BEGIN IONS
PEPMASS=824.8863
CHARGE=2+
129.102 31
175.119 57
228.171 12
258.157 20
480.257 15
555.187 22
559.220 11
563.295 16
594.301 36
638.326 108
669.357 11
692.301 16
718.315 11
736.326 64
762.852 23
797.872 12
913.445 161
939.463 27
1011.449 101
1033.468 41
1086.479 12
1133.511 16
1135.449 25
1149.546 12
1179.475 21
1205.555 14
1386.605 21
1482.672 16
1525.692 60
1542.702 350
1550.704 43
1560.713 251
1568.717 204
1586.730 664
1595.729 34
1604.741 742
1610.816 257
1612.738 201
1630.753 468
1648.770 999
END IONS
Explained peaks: y1 (175.119); y4 (480.257); y6 (638.326); y11 (1179.475); b2 (228.171); b9 (1011.449); y2-H2O (258.157); y5-H2O (563.295); parent (1648.770)
Peptide: VKIEYAGPDGTFGTR plus a calcium ion in place of two protons (+37.947 Da), site not determined
Conf.: 0.40

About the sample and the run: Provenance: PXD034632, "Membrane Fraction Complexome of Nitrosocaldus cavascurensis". Source organism: Candidatus Nitrosocaldus cavascurensis. Experimental condition: material: cell membrane fraction; medium: freshwater medium with 1 mM ammonium chloride and 1 mM pyruvate; setting: bioreactor batch culture at 68 °C, pH 7.0; extract: n-dodecyl-beta-D-maltoside solubilized membrane proteins, blue-native PAGE gel bands. Enzyme used for proteolysis: trypsin. Instrument = Q Exactive HF. Fragment peaks have been charge-reduced to 1+ wherever their charge could be determined.